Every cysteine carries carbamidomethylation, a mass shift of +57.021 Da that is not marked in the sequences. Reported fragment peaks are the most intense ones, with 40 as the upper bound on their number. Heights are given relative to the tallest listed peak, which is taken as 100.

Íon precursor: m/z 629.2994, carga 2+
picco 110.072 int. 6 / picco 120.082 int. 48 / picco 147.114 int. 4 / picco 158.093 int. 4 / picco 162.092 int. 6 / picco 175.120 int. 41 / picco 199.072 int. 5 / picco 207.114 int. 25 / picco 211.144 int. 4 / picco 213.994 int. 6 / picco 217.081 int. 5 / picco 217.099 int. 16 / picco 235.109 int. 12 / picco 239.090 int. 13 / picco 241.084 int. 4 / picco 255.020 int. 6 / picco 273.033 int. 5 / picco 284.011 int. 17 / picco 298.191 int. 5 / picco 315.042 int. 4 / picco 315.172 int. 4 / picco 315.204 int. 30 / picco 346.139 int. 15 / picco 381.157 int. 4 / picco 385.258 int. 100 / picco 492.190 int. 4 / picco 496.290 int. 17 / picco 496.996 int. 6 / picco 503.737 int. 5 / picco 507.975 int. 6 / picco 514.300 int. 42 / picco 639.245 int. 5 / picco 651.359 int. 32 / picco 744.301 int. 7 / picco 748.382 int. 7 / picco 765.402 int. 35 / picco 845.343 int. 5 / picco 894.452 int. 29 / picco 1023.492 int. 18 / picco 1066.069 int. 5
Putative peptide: FSEENHEPLR, secure, 99%
Chemical formula: C54H80N16O19
Error: +4.5 ppm
Explained intensity: 78%
Observed mass: 1256.584 Da
Stretches of unproven order: F1-S2, P8-L9
Peak labels: y1 (175.120), y3 (385.258), y4 (514.300), y5 (651.359), y6 (765.402), y7 (894.452), y8 (1023.492), b2 (235.109), b6 (744.301), y1-NH3 (158.093), y4-H2O (496.290), y6-NH3 (748.382), y8-NH3^2 (503.737), b2-H2O (217.099), b3-H2O (346.139), a2 (207.114), int(SE-H2O) (199.072), int(PL) (211.144), int(SE) (217.081), int(ENH) (381.157), imm(H) (110.072), imm(F) (120.082)

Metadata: Sample from Homo sapiens. Ion dissociation was performed by HCD.